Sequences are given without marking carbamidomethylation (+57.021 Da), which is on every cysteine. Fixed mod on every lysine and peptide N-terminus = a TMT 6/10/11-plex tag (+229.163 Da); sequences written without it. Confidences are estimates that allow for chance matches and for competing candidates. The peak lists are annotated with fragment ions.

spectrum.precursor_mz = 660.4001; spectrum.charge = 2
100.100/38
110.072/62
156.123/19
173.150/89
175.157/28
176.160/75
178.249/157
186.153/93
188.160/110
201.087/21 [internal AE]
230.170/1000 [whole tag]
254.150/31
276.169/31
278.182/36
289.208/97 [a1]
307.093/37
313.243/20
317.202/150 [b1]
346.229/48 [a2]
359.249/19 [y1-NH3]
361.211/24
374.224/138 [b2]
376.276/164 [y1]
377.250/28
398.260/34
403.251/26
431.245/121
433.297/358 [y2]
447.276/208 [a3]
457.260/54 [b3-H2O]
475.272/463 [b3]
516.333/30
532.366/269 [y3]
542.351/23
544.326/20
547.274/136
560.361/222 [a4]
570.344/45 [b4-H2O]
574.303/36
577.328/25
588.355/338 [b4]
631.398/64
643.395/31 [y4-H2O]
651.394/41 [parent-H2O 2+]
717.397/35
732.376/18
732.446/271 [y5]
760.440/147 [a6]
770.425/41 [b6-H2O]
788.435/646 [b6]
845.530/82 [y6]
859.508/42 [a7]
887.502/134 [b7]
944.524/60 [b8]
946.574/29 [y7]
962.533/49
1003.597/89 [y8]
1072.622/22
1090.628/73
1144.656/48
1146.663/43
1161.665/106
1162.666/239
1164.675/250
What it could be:
* SGTIAEVGK | secure
Theoretical neutral mass: 1318.7862 Da
Intensity explained: 70%
Bonds covered: 7 of 8
Taxon: Homo sapiens

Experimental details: The material is from Homo sapiens. Sample conditions: material: secretome (cell culture supernatant). Digestion enzyme: trypsin. Spectra were acquired on Q Exactive.